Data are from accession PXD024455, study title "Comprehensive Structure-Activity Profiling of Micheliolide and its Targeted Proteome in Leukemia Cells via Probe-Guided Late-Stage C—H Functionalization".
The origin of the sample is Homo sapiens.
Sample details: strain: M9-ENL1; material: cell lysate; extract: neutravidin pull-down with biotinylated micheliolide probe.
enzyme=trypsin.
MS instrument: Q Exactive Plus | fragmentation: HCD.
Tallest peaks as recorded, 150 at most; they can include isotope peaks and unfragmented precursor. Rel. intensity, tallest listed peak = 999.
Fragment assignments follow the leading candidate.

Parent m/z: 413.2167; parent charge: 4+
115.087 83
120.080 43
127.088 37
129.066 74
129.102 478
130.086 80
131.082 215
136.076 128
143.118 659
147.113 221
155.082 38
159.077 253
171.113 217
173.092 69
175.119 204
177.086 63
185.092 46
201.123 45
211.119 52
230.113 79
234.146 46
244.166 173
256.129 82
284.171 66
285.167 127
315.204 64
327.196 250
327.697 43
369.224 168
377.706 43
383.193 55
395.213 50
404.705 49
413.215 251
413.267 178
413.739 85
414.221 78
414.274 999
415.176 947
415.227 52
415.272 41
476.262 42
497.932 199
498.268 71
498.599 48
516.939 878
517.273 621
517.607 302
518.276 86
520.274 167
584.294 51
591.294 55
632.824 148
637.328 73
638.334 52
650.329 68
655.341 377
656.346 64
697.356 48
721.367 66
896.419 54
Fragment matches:
m/z 175.119: y1+ +R
m/z 369.224: y3+ +PP
m/z 327.196: y5++ +QR
m/z 520.274: y9++
m/z 584.294: y11++ +GA
m/z 632.824: y12++ +P
m/z 497.932: y14+++ +AR
m/z 516.939: y15+++ +G
m/z 159.077: b2+ +TG
m/z 230.113: b3+ +A
m/z 721.367: b9-H2O+
m/z 131.082: a2+
m/z 413.215: precursor++++
m/z 285.167: int. GAR
m/z 327.697: y5++ M+1
m/z 498.268: y14+++ M+1
m/z 498.599: y14+++ M+2
m/z 517.273: y15+++ M+1
m/z 517.607: y15+++ M+2
Candidate: TGARPGAGAEEQRPPR (99%)
PTMs: none; Elemental formula: C67H112N26O23; Calculated mass: 1648.8394 Da; Mass error: -1.0 ppm; Share of listed intensity explained: 40%; Bond coverage: 9 of 15; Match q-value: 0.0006; Protein: Probable ribonuclease ZC3H12D (ZC3H12D, A2A288); Species: Homo sapiens; Precursor neutral mass: 1648.838 Da; Order taken from the database: G6-A7, G8-E11, Q12-R13